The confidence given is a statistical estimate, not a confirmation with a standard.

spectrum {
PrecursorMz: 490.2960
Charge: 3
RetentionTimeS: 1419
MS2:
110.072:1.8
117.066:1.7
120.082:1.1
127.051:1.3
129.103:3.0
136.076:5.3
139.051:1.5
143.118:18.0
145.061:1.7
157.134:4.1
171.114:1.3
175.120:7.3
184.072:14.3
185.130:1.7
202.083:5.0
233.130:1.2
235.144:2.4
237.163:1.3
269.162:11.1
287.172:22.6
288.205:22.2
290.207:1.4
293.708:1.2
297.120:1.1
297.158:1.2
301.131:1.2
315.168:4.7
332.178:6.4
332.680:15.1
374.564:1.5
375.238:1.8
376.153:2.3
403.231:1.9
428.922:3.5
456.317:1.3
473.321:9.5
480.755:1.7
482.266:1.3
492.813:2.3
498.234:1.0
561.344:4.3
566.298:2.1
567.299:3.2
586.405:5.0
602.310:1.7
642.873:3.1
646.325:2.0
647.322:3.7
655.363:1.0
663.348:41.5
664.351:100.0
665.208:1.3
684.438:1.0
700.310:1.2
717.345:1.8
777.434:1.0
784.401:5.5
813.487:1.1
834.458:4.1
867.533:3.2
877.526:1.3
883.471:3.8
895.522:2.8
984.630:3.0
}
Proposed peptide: AIYHGLEVIGIKR, secure, 99%
PTMs: none | Precursor mass error: +6.8 ppm | Matched intensity: 17% | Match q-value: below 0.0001 | Measured neutral mass: 1467.866 Da | Residues whose order the peaks leave open: A1-I2, G5-L6, G10-K12
Fragment annotation:
  473.321 y4
  175.120 y1
  784.401 b7
  136.076 imm(Y)
  586.405 y5
  561.344 y10(2+)
  157.134 a2
  883.471 b8
  428.922 y11(3+)
  642.873 y11(2+)
  984.630 y9
  492.813 y9(2+)
  110.072 imm(H)
  185.130 b2
  374.564 y10(3+)
  237.163 y4(2+)
  293.708 y5(2+)
  655.363 b6
Probable co-eluting peptide: GSGIPYDLR [z=2] - b2 145.061, b3 202.083, y2 288.205, b4 315.168, y3 403.231, y4 566.298, y5 663.348

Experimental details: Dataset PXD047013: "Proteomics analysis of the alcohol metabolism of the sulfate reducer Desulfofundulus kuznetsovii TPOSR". Sample from Desulfofundulus sp. TPOSR. Sample conditions: strain: TPOSR (DSM 110707); genome: GCF_011393055.1; material: cells; treatment: lactate (20 mM) as electron donor; time: mid-exponential phase. Proteins were digested with trypsin. MS2 spectra: HCD, acquired on Orbitrap Exploris 480.